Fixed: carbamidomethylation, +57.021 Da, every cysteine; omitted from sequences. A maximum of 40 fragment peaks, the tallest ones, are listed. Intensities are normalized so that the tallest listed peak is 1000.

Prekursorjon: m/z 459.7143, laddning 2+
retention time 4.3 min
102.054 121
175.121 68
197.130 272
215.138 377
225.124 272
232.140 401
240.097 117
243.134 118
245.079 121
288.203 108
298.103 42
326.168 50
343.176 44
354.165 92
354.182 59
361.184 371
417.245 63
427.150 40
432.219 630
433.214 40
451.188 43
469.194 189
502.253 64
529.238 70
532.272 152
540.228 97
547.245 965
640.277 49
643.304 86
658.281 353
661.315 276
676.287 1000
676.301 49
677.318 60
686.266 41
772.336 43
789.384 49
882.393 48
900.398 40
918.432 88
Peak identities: {"102.054": "a1", "175.121": "y1", "215.138": "a2", "225.124": "b2-H2O", "232.140": "y2", "243.134": "b2", "343.176": "y3-H2O", "354.165": "b3-H2O", "361.184": "y3", "432.219": "y4", "469.194": "b4-H2O", "529.238": "y5-H2O", "540.228": "b5-H2O", "547.245": "y5", "658.281": "y6-H2O", "676.287": "y6", "772.336": "y7-NH3", "789.384": "y7"}
Potential peptides: {"ELEDAEGR": 0.99}
Chemical formula: C36H59N11O17 | Mass error: +5.4 ppm | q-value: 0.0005 | Measured neutral mass: 917.414 Da

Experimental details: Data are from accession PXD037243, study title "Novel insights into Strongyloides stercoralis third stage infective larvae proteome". Sample from Strongyloides stercoralis. Sample details: material: infective third-stage larvae (iL3); time: 3 days agar plate culture; extract: RapiGest SF in TEAB lysate, tryptic digest. Protein digestion was performed with trypsin. MS instrument: TripleTOF 5600.